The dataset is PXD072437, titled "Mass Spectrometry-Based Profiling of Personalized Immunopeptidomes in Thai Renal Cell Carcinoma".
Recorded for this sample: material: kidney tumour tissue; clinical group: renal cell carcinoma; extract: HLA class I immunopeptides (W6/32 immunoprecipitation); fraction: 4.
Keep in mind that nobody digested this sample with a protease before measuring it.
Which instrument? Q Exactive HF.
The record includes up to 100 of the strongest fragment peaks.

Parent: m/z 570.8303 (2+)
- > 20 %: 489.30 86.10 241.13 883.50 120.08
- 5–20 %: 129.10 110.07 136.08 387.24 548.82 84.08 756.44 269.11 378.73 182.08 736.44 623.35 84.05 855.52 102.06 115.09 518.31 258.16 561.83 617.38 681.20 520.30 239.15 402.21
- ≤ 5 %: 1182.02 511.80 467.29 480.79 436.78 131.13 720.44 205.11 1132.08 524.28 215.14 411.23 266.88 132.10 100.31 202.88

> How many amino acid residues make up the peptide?
Residue count: 9.

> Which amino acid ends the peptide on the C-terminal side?
The residue is tyrosine (Y).

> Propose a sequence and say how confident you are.
TRFLVRVSY, very high, 99%

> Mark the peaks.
[(86.10, "Imm-L/I"), (120.08, "Imm-F"), (136.08, "Imm-Y"), (182.08, "y(1)"), (241.13, "b(2)-NH3"), (258.16, "b(2)"), (269.11, "y(2)"), (378.73, "b(6)-NH3 2+"), (387.24, "b(6) 2+"), (436.78, "b(7) 2+"), (511.80, "y(8)-NH3 2+"), (518.31, "b(4)"), (520.30, "y(8) 2+"), (524.28, "y(4)"), (561.83, "parent-H2O 2+"), (617.38, "b(5)"), (623.35, "y(5)"), (736.44, "y(6)"), (756.44, "b(6)-NH3"), (855.52, "b(7)-NH3"), (883.50, "y(7)")]

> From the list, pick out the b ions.
b2, b4, b5, b6 and b7.